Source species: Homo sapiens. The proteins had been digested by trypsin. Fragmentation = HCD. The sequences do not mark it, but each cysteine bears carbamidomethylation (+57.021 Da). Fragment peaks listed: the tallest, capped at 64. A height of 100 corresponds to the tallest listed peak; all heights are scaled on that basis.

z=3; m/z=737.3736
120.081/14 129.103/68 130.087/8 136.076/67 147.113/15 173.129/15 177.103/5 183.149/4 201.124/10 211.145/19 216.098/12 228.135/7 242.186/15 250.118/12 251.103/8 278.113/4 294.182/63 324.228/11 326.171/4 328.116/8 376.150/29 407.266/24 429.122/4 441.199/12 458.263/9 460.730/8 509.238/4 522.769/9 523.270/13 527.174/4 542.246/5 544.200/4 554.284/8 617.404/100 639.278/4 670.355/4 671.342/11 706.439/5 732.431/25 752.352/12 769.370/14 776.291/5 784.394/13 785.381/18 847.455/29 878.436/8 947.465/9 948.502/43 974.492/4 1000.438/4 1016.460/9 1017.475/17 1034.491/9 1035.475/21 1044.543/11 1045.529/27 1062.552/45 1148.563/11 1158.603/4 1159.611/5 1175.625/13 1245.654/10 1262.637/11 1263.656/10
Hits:
1. LKNDQAN[Deamidated]YSLNTDDPLIFK [about even, 60%]
2. LKN[Deamidated]DQANYSLNTDDPLIFK [less likely, 20%]
3. LKNDQ[Deamidated]ANYSLNTDDPLIFK [less likely, 15%]
Positional isomers that this scan does not fully resolve.
Organism: Homo sapiens; Neutral mass: 2209.099 Da
Fragment ions for the first candidate:
  147.113 y1
  294.182 y2
  407.266 y3
  617.404 y5
  732.431 y6
  847.455 y7
  948.502 y8
  1062.552 y9
  1175.625 y10
  242.186 b2
  670.355 b6
  785.381 b7
  1035.475 b9
  1148.563 b10
  129.103 y1-18
  130.087 y1-17
  1044.543 y9-18
  1045.529 y9-17
  522.769 y9-18^2+
  523.270 y9-17^2+
  1158.603 y10-17
  1017.475 b9-18
  509.238 b9-18^2+
  173.129 internal SL-28
  183.149 internal PL-28
  201.124 internal SL
  211.145 internal PL
  216.098 internal NT
  228.135 internal LN
  251.103 internal YS
  324.228 internal PLI
  326.171 internal DPL
  328.116 internal DDP
  441.199 internal DDPL
  120.081 imm F
  136.076 imm Y
  1159.611 y10-17 iso1